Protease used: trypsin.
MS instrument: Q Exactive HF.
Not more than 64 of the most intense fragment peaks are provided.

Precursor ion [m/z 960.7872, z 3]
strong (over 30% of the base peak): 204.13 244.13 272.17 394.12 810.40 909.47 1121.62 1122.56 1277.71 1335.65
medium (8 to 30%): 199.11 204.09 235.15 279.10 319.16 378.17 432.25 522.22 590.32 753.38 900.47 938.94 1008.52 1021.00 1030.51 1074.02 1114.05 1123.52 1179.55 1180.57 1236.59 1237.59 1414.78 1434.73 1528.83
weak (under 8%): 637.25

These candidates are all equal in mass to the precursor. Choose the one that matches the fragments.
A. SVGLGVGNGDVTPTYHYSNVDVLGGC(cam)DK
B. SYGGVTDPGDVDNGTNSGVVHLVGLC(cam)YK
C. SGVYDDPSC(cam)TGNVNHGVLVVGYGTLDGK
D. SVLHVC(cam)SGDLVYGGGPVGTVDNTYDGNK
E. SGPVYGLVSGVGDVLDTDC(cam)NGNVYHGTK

SGVYDDPSC(cam)TGNVNHGVLVVGYGTLDGK, candidate C. The b and y ions that match come to 1 for A, 0 for B, 19 for C, 0 for D and 0 for E.

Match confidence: 99%
Peaks accounted for:
m/z 204.13: y2
m/z 244.13: b3
m/z 279.10: int YD
m/z 319.16: y3
m/z 378.17: int VYD
m/z 394.12: int YDD
m/z 432.25: y4
m/z 522.22: b5
m/z 590.32: y6
m/z 637.25: b6
m/z 753.38: y7
m/z 810.40: y8
m/z 909.47: y9
m/z 1008.52: y10
m/z 1030.51: y20^2
m/z 1074.02: y21^2
m/z 1114.05: y22-NH3^2
m/z 1121.62: y11
m/z 1122.56: y22^2
m/z 1237.59: y24^2
m/z 1277.71: y13
m/z 1414.78: y14
m/z 1528.83: y15